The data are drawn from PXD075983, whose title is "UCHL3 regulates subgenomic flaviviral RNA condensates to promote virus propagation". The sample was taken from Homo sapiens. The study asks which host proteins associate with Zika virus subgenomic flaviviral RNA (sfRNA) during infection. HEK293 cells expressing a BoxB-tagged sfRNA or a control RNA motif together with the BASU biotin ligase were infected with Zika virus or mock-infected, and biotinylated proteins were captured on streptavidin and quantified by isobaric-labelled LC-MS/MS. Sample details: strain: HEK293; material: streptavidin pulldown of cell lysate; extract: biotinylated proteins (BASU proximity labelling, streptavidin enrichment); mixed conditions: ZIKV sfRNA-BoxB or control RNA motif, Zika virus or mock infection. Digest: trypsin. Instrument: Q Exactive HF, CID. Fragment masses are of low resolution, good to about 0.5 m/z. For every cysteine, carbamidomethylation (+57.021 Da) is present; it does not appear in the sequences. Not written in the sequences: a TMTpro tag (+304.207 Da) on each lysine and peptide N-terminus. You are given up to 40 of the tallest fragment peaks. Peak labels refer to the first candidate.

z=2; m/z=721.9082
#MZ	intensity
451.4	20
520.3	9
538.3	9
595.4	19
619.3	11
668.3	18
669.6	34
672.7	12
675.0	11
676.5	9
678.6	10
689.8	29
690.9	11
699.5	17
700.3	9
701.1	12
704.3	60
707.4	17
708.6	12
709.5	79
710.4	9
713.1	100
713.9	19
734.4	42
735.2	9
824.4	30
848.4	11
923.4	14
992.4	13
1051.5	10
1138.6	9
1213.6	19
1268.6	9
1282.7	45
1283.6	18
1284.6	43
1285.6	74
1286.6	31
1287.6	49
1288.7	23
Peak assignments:
y1	451.4
b2	520.3
y2	538.3
y3	595.4
b3	619.3
y4	709.5
y4 13C	710.4
parent-H2O(2+)	713.1
b4	734.4
b4 13C	735.2
y5	824.4
b5	848.4
y6	923.4
b7	992.4
y7	1051.5
Candidate: SQVDNGSK (0.99)
Precursor error: -0.2 ppm | Explained intensity: 39% | Cleavages seen: 7 of 7 | Protein: Transcription termination factor 2 (TTF2, Q9UNY4) | Location: 796-803 | Organism: Homo sapiens